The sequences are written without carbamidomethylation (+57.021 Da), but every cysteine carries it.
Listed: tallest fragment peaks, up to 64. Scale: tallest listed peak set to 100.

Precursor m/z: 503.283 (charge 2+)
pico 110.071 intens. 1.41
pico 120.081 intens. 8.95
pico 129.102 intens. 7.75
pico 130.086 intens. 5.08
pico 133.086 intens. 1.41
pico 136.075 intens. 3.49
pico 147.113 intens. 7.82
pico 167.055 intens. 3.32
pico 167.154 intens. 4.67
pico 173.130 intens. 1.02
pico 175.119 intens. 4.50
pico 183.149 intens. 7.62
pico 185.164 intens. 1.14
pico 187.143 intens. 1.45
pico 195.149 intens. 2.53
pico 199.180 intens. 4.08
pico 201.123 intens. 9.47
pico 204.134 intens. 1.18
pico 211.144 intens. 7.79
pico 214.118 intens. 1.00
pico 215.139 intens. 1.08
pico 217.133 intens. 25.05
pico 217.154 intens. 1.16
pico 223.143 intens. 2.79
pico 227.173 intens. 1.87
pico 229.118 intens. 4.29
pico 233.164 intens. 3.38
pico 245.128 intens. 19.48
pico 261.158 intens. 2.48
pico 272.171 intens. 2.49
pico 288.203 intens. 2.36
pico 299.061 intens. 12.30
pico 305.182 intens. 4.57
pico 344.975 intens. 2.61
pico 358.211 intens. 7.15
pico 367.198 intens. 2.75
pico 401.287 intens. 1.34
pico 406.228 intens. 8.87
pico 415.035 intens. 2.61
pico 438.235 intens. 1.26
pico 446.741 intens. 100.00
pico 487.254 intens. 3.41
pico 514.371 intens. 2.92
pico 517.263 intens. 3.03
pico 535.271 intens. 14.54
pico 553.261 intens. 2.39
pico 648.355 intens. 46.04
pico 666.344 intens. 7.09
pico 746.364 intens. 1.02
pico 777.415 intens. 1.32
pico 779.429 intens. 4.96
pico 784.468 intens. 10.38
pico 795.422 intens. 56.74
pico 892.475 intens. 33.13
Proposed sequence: IPFLETSAK (fair, 80%); alternatively IPFIETSAK (speculative, 20%)
These differ only by I and L, which have the same mass.
Annotation, assuming the first:
| m/z | ion |
|---|---|
| 446.741 | y8^2+ |
| 795.422 | y7 |
| 648.355 | y6 |
| 892.475 | y8 |
| 217.133 | internal PF-CO |
| 245.128 | internal PF |
| 535.271 | y5 |
| 201.123 | y2-NH3 |
| 120.081 | immonium F |
| 406.228 | y4 |
| 147.113 | y1 |
| 211.144 | b2 |
| 129.102 | y1-H2O |
| 183.149 | a2 |
| 358.211 | b3 |
| 130.086 | y1-NH3 |
| 305.182 | y3 |
| 487.254 | internal PFLE |
| 233.164 | internal FL-CO |
| 517.263 | y5-H2O |
| 261.158 | internal FL |
| 777.415 | y7-H2O |

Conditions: The sample originates from Homo sapiens. Fragmented by HCD.